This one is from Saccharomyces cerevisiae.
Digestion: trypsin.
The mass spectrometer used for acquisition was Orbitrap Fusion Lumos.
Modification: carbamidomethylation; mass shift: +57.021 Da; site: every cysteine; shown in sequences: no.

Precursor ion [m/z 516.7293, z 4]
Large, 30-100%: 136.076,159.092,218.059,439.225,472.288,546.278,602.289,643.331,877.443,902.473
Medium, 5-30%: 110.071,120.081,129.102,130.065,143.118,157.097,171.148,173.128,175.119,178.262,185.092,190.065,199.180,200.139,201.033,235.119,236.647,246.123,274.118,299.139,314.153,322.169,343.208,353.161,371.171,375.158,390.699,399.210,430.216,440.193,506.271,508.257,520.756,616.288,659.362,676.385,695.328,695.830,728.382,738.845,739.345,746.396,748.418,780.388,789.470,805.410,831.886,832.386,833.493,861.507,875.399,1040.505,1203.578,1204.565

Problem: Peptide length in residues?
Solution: The peptide is 16 residues long.

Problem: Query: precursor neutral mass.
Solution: 2062.888 Da = 4 × (m/z − 1.00728).

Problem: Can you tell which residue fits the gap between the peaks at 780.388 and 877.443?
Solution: Gap 97.055: proline (P), residue mass 97.053.

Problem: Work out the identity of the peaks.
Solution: 175.119 -> y1 +R; 343.208 -> y3 +AP; 506.271 -> y4 +Y; 643.331 -> y5 +H; 322.169 -> y5++; 780.388 -> y6 +H; 390.699 -> y6++; 877.443 -> y7 +P; 439.225 -> y7++; 1040.505 -> y8 +Y; 520.756 -> y8++; 1203.578 -> y9 +Y; 602.289 -> y9++; 695.328 -> y10++ +W; 738.845 -> y11++ +S; 831.886 -> y12++ +W; 875.399 -> y13++ +S; 616.288 -> y14+++ +P; 218.059 -> b2 +GC; 190.065 -> a2; 157.097 -> internal PS-CO; 185.092 -> internal PS; 235.119 -> internal PH; 246.123 -> internal SW-CO; 274.118 -> internal SW; 353.161 -> internal PSW-H2O; 371.171 -> internal PSW; 110.071 -> immonium H; 136.076 -> immonium Y; 159.092 -> immonium W; 695.830 -> y10++ M+1; 739.345 -> y11++ M+1; 832.386 -> y12++ M+1

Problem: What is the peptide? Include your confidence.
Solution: GCPSWSWYYPHHYAPR
Certainty: 99%
Other candidates: nothing close

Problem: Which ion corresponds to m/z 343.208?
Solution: The signal at m/z 343.208 corresponds to y3, namely the last 3 residues (APR), charge 1+.